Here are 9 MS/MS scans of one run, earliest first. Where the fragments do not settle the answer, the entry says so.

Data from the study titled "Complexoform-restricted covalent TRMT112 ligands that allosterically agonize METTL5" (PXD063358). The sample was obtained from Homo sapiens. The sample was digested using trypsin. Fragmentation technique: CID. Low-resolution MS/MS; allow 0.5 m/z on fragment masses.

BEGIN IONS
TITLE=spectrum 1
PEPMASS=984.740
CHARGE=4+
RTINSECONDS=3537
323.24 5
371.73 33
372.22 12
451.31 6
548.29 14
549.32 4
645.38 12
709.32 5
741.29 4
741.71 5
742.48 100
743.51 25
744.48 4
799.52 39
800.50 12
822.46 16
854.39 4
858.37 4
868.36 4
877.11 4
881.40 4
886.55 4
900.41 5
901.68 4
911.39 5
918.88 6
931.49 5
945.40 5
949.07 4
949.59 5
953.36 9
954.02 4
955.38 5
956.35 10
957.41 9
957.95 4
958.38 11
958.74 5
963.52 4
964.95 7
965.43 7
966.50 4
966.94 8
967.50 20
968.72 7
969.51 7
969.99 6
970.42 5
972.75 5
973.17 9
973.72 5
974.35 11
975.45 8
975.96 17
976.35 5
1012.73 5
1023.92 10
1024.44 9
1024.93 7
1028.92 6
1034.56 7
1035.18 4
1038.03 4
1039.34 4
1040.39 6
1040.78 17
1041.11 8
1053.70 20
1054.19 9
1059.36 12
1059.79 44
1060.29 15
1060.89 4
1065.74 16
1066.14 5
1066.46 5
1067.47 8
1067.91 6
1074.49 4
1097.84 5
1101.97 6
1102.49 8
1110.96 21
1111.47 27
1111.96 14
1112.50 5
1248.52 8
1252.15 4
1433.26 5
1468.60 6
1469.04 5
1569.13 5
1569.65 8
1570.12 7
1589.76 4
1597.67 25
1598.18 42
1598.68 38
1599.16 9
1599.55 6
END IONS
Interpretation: [TMTpro]-TVFSN[Deamidated]GYSSPSM[Oxidation]RPDVSSPPSSSSTATTGPPPK[TMTpro] (95%)
Annotated peaks: y4^2+ (371.73) | y1 (451.31) | y2 (548.29) | y2 iso1 (549.32) | y3 (645.38) | y4 (742.48) | y4 iso1 (743.51) | y5 (799.52) | y5 iso1 (800.50) | b5 (854.39) | y6 (900.41) | b6 (911.39) | b15^2+ (974.35) | b16^2+ (1023.92) | b17^2+ (1067.47) | b7 (1074.49) | b18-17^2+ or b18-18^2+ (1102.49) | b18^2+ (1111.47) | b9 (1248.52) | b28^2+ (1569.65) | b29^2+ (1598.18)

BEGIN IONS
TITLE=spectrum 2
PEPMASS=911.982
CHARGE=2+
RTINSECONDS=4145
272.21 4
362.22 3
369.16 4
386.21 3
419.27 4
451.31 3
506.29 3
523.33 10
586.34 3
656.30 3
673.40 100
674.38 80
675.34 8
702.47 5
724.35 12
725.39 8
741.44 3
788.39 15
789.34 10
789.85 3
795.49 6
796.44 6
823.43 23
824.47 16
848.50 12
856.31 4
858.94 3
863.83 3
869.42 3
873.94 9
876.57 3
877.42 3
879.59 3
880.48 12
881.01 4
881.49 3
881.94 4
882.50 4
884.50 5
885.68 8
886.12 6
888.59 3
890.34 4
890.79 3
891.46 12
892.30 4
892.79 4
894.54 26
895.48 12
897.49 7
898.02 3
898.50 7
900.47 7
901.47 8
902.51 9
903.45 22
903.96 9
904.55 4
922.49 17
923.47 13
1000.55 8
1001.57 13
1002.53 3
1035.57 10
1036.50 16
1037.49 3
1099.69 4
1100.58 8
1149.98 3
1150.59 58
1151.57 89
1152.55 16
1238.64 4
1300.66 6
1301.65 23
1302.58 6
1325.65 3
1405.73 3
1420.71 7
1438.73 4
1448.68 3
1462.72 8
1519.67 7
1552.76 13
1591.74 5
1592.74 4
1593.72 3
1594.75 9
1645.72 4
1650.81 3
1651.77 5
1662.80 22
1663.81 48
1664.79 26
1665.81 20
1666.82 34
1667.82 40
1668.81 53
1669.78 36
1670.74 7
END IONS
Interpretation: [TMTpro]-GGSW[Dioxidation]VVIDSSINPR (90%)
Annotated peaks: y2 (272.21) | b1 (362.22) | y3-17 (369.16) | y3 (386.21) | b2 (419.27) | y8^2+ (451.31) | b3 (506.29) | y5 (586.34) | y6-17 (656.30) | y6 (673.40) | b4 (724.35) | y7 (788.39) | a5 (795.49) | b5 (823.43) | b5 iso1 (824.47) | y8-17 (884.50) | a6 (894.54) | y8 (901.47) | precursor-17^2+ (903.96) | b6 (922.49) | y9 (1000.55) | b7 (1035.57) | y10 (1099.69) | b8 (1150.59) | y11-17 (1300.66)

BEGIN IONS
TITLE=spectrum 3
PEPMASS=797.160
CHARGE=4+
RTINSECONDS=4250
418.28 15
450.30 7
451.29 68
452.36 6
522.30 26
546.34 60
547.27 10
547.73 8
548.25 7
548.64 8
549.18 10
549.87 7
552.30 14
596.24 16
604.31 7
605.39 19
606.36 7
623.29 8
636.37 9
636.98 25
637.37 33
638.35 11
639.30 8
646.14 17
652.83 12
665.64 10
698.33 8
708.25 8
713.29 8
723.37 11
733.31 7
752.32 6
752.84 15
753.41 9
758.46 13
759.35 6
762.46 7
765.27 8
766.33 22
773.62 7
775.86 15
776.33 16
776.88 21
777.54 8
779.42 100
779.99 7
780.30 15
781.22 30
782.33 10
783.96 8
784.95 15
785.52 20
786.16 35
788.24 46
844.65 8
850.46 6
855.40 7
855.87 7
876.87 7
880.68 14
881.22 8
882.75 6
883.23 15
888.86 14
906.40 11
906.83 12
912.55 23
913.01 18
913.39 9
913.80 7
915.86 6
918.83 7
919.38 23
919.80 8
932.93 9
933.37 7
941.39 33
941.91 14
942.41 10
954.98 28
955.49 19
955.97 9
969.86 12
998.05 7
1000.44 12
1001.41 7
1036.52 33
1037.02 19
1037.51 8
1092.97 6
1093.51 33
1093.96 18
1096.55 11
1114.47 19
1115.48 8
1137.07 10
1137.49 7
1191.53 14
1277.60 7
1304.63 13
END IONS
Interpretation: [TMTpro]-LQPTW[Dioxidation]NDLGDK[TMTpro]YNSM[Oxidation]EDAK[TMTpro] (55%)
Annotated peaks: b1 (418.28) | y1 (451.29) | y1 iso1 (452.36) | y2 (522.30) | b2 (546.34) | b2 iso1 (547.27) | y3 (637.37) | y3 iso1 (638.35) | y4 (766.33) | y9^2+ (855.40) | y10^2+ (913.01) | y11^2+ (941.39) | b11^2+ (954.98) | y12^2+ (998.05) | y6 (1000.44) | y6 iso1 (1001.41) | b12^2+ (1036.52) | b13^2+ (1093.51) | y7 (1114.47) | y7 iso1 (1115.48) | b14^2+ (1137.07) | b7 (1191.53) | y8 (1277.60) | b8 (1304.63)

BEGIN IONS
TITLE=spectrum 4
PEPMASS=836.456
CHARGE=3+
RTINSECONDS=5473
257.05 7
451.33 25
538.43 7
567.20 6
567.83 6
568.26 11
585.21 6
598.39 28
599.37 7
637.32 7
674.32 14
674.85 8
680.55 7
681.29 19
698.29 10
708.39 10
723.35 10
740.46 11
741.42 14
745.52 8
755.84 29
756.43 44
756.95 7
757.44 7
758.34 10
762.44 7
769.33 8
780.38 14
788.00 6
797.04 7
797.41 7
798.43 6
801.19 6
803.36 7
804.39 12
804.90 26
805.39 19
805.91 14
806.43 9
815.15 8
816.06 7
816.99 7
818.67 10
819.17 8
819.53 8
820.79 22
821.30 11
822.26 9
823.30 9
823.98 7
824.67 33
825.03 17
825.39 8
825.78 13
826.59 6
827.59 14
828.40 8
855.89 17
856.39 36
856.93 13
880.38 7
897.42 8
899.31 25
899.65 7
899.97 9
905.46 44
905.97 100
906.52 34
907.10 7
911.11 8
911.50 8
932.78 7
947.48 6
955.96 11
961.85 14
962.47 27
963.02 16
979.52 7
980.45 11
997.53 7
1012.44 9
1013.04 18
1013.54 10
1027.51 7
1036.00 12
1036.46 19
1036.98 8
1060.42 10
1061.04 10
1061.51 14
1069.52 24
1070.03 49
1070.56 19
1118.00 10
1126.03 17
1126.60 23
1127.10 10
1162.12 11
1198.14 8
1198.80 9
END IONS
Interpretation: NAALNTIVTVYNVHGDQVFK[TMTpro] (99%)
Annotated peaks: b3 (257.05) | y1 (451.33) | b6-18 (567.20) | y7^2+ (567.83) | b6 (585.21) | y2 (598.39) | y2 iso1 (599.37) | b7-17 (681.29) | b7 (698.29) | y10^2+ or b14^2+ (755.84) | b8-17 (780.38) | b8 (797.41) | y11^2+ (805.39) | y4 (825.39) | y12^2+ (856.39) | y13^2+ (905.46) | b18^2+ (955.96) | y14^2+ (962.47) | y15^2+ (1013.04) | y16^2+ (1070.03) | y17^2+ (1126.60) | y18^2+ (1162.12)

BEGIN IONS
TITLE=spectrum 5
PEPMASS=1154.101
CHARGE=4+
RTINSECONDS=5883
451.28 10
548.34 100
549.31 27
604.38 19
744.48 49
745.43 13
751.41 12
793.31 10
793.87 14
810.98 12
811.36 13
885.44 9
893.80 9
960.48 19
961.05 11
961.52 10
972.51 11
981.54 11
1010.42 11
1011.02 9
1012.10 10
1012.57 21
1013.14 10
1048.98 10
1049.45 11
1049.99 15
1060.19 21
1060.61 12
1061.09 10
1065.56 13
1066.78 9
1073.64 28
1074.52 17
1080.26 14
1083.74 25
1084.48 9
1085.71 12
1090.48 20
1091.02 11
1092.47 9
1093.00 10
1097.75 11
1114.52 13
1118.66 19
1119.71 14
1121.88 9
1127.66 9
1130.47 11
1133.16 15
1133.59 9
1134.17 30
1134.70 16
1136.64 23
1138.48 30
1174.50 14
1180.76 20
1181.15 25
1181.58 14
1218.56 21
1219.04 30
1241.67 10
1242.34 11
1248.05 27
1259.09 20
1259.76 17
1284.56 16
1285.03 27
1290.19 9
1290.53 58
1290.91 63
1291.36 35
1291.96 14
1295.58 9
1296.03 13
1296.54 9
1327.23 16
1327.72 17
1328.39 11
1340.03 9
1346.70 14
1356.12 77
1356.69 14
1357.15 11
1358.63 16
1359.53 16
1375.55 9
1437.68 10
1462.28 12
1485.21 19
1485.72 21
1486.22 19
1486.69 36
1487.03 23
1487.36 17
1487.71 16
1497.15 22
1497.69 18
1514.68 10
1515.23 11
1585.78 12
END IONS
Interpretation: [TMTpro]-SVIFSSSAC[Carbamidomethyl]DQVSTSVHSYSGVSSLDK[TMTpro]DLSEPVPK[TMTpro] picked at isotope +1 (98%)
Annotated peaks: y1 (451.28) | y2 (548.34) | y2 iso1 (549.31) | b3 (604.38) | y4 (744.48) | y4 iso1 (745.43) | b4 (751.41) | y6 (960.48) | b7 (1012.57) | b17^2+ (1048.98) | b8-18 (1065.56) | y7 (1073.64) | y7 iso1 (1074.52) | b18^2+ (1092.47) | b31^3+ (1290.53) | b22^2+ (1295.58) | y19^2+ (1327.23) | b33^3+ (1356.12) | b10 (1358.63) | b10 iso1 (1359.53) | b11 (1486.69) | b12 (1585.78)

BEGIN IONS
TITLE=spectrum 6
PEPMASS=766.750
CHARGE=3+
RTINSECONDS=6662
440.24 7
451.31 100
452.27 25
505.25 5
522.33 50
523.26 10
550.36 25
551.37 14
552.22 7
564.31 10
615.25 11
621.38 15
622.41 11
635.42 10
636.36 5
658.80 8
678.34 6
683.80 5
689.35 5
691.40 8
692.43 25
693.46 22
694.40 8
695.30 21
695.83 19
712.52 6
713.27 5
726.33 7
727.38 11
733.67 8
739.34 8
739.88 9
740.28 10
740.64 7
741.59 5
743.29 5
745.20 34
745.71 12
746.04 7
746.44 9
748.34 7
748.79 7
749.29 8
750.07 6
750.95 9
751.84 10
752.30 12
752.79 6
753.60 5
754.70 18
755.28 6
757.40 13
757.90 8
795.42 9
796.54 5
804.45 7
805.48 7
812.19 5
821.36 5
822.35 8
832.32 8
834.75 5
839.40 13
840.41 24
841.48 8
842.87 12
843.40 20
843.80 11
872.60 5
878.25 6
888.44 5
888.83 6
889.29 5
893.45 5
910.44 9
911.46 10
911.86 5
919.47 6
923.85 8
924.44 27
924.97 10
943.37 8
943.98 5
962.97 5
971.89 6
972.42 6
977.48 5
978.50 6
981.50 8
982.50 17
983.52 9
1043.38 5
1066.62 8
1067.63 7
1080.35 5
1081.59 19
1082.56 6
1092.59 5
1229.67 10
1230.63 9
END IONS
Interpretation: [TMTpro]-SISVIDFYSGEC[Carbamidomethyl]IAK[TMTpro] picked at isotope +1 (99%)
Annotated peaks: y1 (451.31) | y1 iso1 (452.27) | y2 (522.33) | y2 iso1 (523.26) | a3 (564.31) | b8^2+ (615.25) | y3 (635.42) | y3 iso1 (636.36) | b4 (691.40) | b11^2+ (751.84) | y4 (795.42) | y4 iso1 (796.54) | b5 (804.45) | b6 (919.47) | b14^2+ (923.85) | y5 (924.44) | y6 (981.50) | b7 (1066.62) | b7 iso1 (1067.63) | b8 (1229.67) | b8 iso1 (1230.63)

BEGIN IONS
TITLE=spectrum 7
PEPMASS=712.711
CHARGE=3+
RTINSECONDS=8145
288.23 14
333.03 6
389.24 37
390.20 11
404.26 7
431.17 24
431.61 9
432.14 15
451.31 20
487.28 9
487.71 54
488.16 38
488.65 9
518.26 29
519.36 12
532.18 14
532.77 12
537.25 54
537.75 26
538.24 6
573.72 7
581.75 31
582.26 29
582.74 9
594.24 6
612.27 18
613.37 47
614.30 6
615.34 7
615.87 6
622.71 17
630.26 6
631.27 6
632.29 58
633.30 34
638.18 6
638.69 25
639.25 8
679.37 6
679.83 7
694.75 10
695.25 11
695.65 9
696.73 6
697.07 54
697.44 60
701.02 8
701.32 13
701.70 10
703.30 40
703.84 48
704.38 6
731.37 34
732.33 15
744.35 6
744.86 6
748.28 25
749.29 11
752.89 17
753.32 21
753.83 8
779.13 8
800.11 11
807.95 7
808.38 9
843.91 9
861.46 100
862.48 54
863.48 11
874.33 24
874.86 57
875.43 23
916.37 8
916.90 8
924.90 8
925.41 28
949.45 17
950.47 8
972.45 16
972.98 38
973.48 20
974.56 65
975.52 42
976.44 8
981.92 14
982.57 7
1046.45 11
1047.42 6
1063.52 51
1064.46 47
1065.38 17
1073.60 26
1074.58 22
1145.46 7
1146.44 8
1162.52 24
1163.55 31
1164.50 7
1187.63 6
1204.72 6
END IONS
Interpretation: [TMTpro]-VNDDIIVNW[Dioxidation]VNETLR (90%)
Annotated peaks: y2 (288.23) | y3 (389.24) | y3 iso1 (390.20) | b1 (404.26) | y4 or b2 (518.26) | y8^2+ (532.18) | b7^2+ (537.25) | y9^2+ (581.75) | b8^2+ (594.24) | y5 (632.29) | b9^2+ (703.84) | y6 (731.37) | y6 iso1 (732.33) | b4 (748.28) | b4 iso1 (749.29) | b10^2+ or y12^2+ (752.89) | b5 (861.46) | b5 iso1 (862.48) | b12^2+ (874.86) | b13^2+ (925.41) | y7 (949.45) | y7 iso1 (950.47) | b14-18^2+ (972.45) | b6 (974.56) | b6 iso1 (975.52) | y8-17 (1046.45) | y8-17 iso1 (1047.42) | y8 (1063.52) | b7 (1073.60) | b7 iso1 (1074.58) | y9 (1162.52) | b8 (1187.63)

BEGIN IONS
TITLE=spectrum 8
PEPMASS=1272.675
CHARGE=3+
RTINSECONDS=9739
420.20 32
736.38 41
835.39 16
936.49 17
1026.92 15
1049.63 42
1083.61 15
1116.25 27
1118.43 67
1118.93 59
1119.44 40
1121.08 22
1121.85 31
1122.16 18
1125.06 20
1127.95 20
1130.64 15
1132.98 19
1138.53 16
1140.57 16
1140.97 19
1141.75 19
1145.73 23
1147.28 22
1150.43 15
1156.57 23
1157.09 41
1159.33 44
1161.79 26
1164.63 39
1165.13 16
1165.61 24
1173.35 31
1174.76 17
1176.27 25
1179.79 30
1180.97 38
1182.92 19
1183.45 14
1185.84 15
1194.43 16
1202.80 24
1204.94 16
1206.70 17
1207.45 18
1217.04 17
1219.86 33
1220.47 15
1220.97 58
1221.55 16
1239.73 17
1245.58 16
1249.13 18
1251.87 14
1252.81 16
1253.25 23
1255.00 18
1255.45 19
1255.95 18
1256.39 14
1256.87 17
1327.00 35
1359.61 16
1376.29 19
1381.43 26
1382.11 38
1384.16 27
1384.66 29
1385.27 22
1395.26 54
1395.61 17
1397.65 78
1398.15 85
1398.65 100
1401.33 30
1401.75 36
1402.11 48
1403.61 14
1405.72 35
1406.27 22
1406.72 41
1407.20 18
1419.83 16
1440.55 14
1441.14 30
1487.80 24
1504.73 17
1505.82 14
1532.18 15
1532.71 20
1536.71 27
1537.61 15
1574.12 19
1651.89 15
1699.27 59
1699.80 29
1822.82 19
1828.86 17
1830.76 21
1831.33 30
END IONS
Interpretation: [TMTpro]-N[Deamidated]YSPYYNTIDDLK[TMTpro]DQIVDLTVGNNK[TMTpro] (55%); else [TMTpro]-NYSPYYN[Deamidated]TIDDLK[TMTpro]DQIVDLTVGNNK[TMTpro] (30%); else [TMTpro]-NYSPYYNTIDDLK[TMTpro]DQ[Deamidated]IVDLTVGNNK[TMTpro] (10%)
Same sequence; the site is what is uncertain.
Annotated peaks, taking the likeliest candidate: b1 (420.20) | y4 (736.38) | y5 (835.39) | y6 (936.49) | y13^2+ (1026.92) | y7 (1049.63) | y14^2+ (1083.61) | y15^2+ (1140.97) | b14^2+ (1156.57) | y8 (1164.63) | b7 (1207.45) | b15^2+ (1220.97) | y17^2+ (1255.00) | b17^2+ (1327.00) | b18^2+ (1384.66) | b9-18 (1403.61) | b19^2+ (1441.14) | y11-17 (1487.80) | y11 (1504.73) | y11 iso1 (1505.82) | b10 (1536.71) | b10 iso1 (1537.61) | y22^2+ (1574.12) | b11 (1651.89) | y24^2+ (1699.27)

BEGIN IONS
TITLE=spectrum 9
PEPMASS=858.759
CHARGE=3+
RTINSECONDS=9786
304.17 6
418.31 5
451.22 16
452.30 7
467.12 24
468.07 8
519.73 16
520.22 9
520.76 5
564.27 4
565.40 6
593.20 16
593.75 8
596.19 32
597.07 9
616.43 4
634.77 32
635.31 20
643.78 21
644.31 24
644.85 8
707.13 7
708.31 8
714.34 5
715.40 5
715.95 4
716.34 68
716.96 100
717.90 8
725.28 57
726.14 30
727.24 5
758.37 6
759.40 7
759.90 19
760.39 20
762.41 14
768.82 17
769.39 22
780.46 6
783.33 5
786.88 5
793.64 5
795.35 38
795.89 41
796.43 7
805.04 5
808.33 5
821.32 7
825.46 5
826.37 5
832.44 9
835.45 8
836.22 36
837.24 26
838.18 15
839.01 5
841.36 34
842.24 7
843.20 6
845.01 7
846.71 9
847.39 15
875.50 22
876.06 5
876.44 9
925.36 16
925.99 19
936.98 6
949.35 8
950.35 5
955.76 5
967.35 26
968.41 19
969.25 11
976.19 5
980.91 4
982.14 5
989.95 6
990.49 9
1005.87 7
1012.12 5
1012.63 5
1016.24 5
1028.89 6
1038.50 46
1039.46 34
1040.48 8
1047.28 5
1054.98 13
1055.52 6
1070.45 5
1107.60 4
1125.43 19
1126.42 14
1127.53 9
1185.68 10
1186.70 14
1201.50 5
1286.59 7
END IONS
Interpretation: [TMTpro]-LATTALYFTYSALEEEM[Dioxidation]ER (85%)
Annotated peaks: y2 (304.17) | b1 (418.31) | y3 (467.12) | y3 iso1 (468.07) | y8^2+ or b7^2+ (519.73) | y4 (596.19) | y4 iso1 (597.07) | b9-18^2+ (634.77) | b9^2+ (644.31) | b10-18^2+ (716.34) | y5 (725.28) | y5 iso1 (726.14) | b11-18^2+ or y12-18^2+ (759.90) | b5 (762.41) | y12^2+ or b11^2+ (768.82) | b12-18^2+ (795.35) | y6-18 (836.22) | y13-18^2+ (841.36) | b6 (875.50) | b14^2+ (925.99) | y7-18 (949.35) | y7 (967.35) | y7 iso1 (968.41) | b15^2+ (990.49) | b7 or y8 (1038.50) | b16^2+ (1054.98) | y9 (1125.43) | y9 iso1 (1126.42) | b8 (1185.68)